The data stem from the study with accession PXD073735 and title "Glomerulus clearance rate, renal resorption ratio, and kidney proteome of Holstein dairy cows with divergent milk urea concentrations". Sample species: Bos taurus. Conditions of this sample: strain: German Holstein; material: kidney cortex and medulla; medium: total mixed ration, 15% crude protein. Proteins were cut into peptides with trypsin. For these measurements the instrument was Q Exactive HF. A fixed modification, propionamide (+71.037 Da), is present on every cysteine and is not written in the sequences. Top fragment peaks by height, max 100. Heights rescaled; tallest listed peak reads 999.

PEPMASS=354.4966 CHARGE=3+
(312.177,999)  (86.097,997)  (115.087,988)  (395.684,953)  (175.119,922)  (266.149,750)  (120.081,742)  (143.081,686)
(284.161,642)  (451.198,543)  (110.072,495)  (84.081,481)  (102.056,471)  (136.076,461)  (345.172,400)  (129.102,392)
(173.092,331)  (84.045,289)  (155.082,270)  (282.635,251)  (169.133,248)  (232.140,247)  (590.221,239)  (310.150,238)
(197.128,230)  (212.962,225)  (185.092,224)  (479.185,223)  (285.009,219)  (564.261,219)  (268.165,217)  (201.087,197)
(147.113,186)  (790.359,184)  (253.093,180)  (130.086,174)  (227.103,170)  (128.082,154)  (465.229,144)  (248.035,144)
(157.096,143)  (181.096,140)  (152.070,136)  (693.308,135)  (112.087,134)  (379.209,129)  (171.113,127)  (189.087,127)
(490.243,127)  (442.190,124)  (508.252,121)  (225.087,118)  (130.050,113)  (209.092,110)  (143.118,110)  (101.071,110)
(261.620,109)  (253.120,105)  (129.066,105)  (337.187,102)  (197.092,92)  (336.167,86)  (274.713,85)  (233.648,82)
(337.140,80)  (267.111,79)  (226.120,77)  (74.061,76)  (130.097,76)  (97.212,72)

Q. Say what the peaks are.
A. 175.119 -> y(1) +R, 312.177 -> y(2) +H, 564.261 -> y(4) +HD, 282.635 -> y(4)^2, 693.308 -> y(5) +E, 790.359 -> y(6) +P, 395.684 -> y(6)^2, 143.081 -> b(2) +AA, 451.198 -> y(7)-H2O^2, 115.087 -> a(2), 479.185 -> internal PEHD, 84.045 -> imm. E-H2O, 102.056 -> imm. E, 110.072 -> imm. H, 112.087 -> imm. R-NH3

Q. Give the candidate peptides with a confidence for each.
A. AAEPEHDHR
Chance of being right: 99%

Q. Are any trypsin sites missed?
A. No.